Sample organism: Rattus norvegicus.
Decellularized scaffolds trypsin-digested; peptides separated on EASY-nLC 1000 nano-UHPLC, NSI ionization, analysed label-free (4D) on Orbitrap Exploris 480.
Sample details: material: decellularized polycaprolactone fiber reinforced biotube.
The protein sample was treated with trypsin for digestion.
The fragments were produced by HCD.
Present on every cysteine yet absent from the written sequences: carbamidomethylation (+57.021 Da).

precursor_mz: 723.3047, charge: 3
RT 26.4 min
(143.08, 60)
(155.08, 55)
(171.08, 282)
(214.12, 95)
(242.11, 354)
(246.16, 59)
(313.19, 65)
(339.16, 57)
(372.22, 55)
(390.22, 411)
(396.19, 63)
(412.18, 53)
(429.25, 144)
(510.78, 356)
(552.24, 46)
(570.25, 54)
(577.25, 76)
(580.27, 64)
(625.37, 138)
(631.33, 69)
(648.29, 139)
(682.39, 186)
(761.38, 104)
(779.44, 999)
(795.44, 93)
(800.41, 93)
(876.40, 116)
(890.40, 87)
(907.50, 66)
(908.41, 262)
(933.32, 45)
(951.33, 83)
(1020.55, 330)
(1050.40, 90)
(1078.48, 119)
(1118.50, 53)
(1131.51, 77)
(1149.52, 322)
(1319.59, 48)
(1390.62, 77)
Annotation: 246.16 (y2); 577.25 (y5); 648.29 (y6); 761.38 (y7); 876.40 (y8); 1118.50 (y10); 951.33 (b8); 1050.40 (b9); 933.32 (b8-H2O)
Potential peptides:
1) GDRCEDMSVNQDLADTDAR (strong, 90%)
PTMs: only the fixed ones
Calculated monoisotopic mass: 2166.8906 Da
Precursor mass error: +0.8 ppm
Bonds covered: 7 of 18
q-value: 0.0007
Species: Rattus norvegicus
Stretches of unproven order: G1-S8, N10-Q11, D15-D17, A18-R19